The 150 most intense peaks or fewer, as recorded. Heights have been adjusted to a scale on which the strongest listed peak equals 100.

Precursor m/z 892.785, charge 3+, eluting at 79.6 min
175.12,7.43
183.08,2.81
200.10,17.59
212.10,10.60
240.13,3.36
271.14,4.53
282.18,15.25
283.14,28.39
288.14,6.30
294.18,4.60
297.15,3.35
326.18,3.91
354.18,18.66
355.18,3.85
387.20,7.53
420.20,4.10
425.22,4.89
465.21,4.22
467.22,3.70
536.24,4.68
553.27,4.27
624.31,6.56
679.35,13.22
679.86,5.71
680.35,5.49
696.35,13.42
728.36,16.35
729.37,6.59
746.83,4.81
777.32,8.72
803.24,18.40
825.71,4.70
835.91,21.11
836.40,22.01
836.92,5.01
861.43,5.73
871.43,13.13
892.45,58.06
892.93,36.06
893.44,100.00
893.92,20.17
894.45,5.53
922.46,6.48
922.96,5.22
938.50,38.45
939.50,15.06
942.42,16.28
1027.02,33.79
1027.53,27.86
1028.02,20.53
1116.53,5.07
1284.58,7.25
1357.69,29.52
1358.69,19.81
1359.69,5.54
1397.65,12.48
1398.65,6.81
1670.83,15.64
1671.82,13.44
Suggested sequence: AQAPNAAPLTAPTDPQGHPLPSSNPAR
Certainty: 90%
Mods: none; Observed mass: 2675.333 Da; Residues whose order the peaks leave open: A1-Q2, P4-A6, P8-T10, P12-D14, P15-H18, P19-L20, P21-A26
Identified fragments: 175.12: y1+, 183.08: b2-NH3+, 200.10: b2+, 212.10: int PN, 240.13: int AAP, 271.14: b3+, 282.18: int APL, 283.14: int APN, 297.15: int QAP, 326.18: y3-NH3+, 354.18: int APNA, 355.18: int APNA M+1, 420.20: int PQGH, 465.21: b5-NH3+, 536.24: b6-NH3+, 553.27: b6+, 624.31: b7+, 679.35: y13++, 728.36: y7+, 729.37: y7+ M+1, 835.91: y16++, 871.43: y17++, 938.50: y9+, 1027.02: y20++, 1027.53: y20++ M+1, 1357.69: y13+, 1358.69: y13+ M+1, 1359.69: y13+ M+2, 1670.83: y16+, 1671.82: y16+ M+1

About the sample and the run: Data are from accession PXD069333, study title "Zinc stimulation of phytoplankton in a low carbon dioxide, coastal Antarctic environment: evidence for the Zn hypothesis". Shipboard incubation experiments with natural coastal Antarctic phytoplankton communities tested whether zinc, iron and vitamin B12 limit growth. Seawater was amended with iron, zinc, B12, combinations, or the iron chelator desferrioxamine B, and the biomass was analysed by metaproteomics to detect zinc and iron stress proteins. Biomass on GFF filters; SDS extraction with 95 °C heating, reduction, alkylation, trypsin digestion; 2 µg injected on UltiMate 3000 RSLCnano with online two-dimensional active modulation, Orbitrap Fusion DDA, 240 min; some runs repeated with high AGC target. Sample conditions: organism: marine phytoplankton community (marine metagenome); material: seawater particulate biomass on GFF filter; setting: coastal Antarctic surface ocean, shipboard incubation. Digestion: trypsin. Instrument for these spectra: Orbitrap Fusion.